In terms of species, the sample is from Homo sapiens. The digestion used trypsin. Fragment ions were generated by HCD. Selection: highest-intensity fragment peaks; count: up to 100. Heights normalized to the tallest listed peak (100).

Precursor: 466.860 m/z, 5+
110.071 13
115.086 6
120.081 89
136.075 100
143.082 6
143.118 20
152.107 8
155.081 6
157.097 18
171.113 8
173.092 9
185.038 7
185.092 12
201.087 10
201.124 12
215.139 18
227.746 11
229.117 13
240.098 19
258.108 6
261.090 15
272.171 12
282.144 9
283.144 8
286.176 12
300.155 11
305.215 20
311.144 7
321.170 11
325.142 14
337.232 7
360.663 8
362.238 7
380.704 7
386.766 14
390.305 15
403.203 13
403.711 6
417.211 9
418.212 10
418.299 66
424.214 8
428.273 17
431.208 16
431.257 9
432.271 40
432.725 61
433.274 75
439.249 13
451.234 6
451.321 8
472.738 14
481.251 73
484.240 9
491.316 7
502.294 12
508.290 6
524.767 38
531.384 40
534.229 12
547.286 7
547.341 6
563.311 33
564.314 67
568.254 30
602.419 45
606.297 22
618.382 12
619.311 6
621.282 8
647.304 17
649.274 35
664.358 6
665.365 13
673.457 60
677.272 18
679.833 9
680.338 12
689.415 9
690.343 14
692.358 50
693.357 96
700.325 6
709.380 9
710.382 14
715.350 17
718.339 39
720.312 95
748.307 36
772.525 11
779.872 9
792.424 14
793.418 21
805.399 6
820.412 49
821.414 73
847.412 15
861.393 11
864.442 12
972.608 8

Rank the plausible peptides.
(+304.21)-LLAAVEAFYSPPSHDRPR
Probability: 0.99

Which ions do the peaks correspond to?
| m/z | ion |
|---|---|
| 110.071 | imm H |
| 120.081 | imm F |
| 136.075 | imm Y |
| 272.171 | y2 |
| 282.144 | int. SPP |
| 300.155 | int. AVE |
| 305.215 | whole tag |
| 321.170 | y8 3+ |
| 390.305 | a1 |
| 418.299 | b1 |
| 424.214 | y7-NH3 2+ |
| 428.273 | y3 |
| 432.725 | y7 2+ |
| 472.738 | y8-NH3 2+ |
| 481.251 | y8 2+ |
| 524.767 | y9 2+ |
| 531.384 | b2 |
| 534.229 | int. PPSHD |
| 602.419 | b3 |
| 606.297 | y10 2+ |
| 673.457 | b4 |
| 679.833 | y11 2+ |
| 680.338 | y11 2+ M+1 |
| 715.350 | y12 2+ |
| 772.525 | b5 |
| 779.872 | y13 2+ |
| 847.412 | y7-NH3 |
| 864.442 | y7 |
| 972.608 | b7 |

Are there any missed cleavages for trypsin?
Zero.

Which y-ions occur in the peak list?
y2, y3, y7, y8, y9, y10, y11, y12 and y13.